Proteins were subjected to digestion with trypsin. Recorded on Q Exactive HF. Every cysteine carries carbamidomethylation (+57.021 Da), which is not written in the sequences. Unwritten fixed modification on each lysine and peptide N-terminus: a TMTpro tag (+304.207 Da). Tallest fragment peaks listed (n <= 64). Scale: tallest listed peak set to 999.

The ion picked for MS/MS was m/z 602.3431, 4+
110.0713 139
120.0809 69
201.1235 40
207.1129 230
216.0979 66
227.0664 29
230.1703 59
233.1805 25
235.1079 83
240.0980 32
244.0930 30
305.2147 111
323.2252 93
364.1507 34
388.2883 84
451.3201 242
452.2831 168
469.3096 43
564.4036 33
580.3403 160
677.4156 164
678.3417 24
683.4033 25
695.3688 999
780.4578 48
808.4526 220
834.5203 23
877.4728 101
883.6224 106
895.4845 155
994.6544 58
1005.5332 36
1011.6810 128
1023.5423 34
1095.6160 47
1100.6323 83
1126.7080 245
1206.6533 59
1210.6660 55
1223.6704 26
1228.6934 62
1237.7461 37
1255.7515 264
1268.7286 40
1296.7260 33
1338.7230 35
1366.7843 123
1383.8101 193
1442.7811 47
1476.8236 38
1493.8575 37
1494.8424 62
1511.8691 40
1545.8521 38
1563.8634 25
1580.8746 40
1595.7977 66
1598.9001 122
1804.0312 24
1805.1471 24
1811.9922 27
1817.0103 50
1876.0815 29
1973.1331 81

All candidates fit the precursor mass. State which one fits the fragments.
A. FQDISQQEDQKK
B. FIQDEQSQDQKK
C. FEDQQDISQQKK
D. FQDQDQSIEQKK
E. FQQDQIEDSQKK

Option: A; peptide: FQDISQQEDQKK. Ion types: b and y; matched: 14 for A, 7 for B, 4 for C, 6 for D and 5 for E.

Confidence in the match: 99%
Peaks accounted for: {"imm(F)": 120.0809, "internal IS": 201.1235, "internal SQ": 216.0979, "internal QD": 244.0930, "tag ion": 305.2147, "y1": 451.3201, "b1": 452.2831, "b2": 580.3403, "b3-NH3": 678.3417, "y6-H2O++": 683.4033, "b3": 695.3688, "a4": 780.4578, "b4": 808.4526, "b5-H2O": 877.4728, "y2": 883.6224, "b5": 895.4845, "y3-NH3": 994.6544, "b6-H2O": 1005.5332, "y3": 1011.6810, "b6": 1023.5423, "y4": 1126.7080, "y5-H2O": 1237.7461, "y5": 1255.7515, "y6-NH3": 1366.7843, "y6": 1383.8101, "y7-H2O": 1493.8575, "y7-NH3": 1494.8424, "y7": 1511.8691, "y8": 1598.9001}